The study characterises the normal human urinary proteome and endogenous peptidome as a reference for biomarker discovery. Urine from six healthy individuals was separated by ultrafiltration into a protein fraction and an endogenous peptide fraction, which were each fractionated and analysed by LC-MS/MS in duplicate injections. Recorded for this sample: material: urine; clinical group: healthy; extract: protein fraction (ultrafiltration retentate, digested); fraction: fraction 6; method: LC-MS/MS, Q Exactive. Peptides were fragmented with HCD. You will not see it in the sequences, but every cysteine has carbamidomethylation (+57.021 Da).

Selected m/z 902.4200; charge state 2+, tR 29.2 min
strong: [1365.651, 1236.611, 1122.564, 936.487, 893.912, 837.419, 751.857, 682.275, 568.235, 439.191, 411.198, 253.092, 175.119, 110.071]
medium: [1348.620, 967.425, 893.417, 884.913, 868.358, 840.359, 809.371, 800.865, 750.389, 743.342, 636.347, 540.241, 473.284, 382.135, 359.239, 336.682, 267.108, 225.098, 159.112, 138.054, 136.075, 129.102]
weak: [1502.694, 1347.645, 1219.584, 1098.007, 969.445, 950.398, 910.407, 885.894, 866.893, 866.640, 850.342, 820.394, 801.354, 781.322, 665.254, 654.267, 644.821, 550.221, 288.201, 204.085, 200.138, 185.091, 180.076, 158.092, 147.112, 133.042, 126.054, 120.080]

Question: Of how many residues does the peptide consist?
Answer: Number of residues: 15.

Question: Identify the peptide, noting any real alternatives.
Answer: SVDHENWVSNYNALR
Confidence: fairly high, 90%

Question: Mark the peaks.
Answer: 110.071: Imm-H | 136.075: Imm-Y | 158.092: y1-NH3 | 159.112: a2 | 175.119: y1 | 225.098: internal DH-CO | 253.092: internal DH | 267.108: internal HE | 288.201: y2 | 359.239: y3 | 382.135: internal DHE | 411.198: a4 | 439.191: b4 | 473.284: y4 | 540.241: a5 | 550.221: b5-H2O | 568.235: b5 | 636.347: y5 | 665.254: b6-NH3 | 682.275: b6 | 743.342: y12-NH3(2+) | 750.389: y6 | 751.857: y12(2+) | 800.865: y13-NH3(2+) | 809.371: y13(2+) | 820.394: y7-NH3 | 837.419: y7 | 840.359: a7 | 850.342: b7-H2O | 868.358: b7 | 893.417: p-H2O(2+) | 893.912: p-NH3(2+) | 936.487: y8 | 950.398: b8-NH3 | 967.425: b8 | 1122.564: y9 | 1219.584: y10-NH3 | 1236.611: y10 | 1347.645: y11-H2O | 1348.620: y11-NH3 | 1365.651: y11 | 1502.694: y12

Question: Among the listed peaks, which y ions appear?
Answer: y1, y2, y3, y4, y5, y6, y7, y8, y9, y10, y11, y12 and y13.